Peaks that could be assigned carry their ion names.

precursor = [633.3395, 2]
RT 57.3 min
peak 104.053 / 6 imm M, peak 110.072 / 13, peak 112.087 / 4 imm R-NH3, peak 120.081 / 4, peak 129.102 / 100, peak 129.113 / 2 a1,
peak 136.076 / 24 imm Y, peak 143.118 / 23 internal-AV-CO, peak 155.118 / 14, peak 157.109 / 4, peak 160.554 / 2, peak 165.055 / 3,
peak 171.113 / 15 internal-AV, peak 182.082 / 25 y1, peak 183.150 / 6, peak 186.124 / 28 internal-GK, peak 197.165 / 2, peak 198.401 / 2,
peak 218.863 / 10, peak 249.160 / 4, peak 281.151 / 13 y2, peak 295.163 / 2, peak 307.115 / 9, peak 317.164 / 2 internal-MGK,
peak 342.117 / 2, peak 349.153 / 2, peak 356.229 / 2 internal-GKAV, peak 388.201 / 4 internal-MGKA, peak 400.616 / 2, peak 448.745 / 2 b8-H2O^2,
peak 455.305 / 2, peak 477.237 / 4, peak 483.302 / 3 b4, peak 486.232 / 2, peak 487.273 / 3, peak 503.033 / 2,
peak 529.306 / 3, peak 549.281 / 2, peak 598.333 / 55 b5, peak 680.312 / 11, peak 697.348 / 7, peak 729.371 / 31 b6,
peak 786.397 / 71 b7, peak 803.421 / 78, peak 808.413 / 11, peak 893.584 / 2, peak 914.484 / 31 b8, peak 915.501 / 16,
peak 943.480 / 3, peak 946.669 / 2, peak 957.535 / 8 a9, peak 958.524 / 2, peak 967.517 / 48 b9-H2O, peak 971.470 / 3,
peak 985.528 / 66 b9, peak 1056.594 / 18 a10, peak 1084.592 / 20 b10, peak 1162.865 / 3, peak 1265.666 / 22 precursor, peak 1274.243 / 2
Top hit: RVNLDMGKAVY [99%]
Mods: none; Molecular formula: C55H92N16O16S; Monoisotopic mass: 1264.6598 Da; Precursor error: +3.7 ppm; Share of listed intensity explained: 61%; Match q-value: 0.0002

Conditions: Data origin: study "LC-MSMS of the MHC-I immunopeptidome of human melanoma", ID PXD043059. The specimen is from Homo sapiens. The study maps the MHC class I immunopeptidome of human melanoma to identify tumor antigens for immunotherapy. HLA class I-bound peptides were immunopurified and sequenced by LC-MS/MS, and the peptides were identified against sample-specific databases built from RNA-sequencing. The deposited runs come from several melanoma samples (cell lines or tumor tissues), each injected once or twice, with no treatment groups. Sample details: extract: MHC class I immunoprecipitated peptides. Protease: none. The experiment used orbitrap as its mass spectrometer.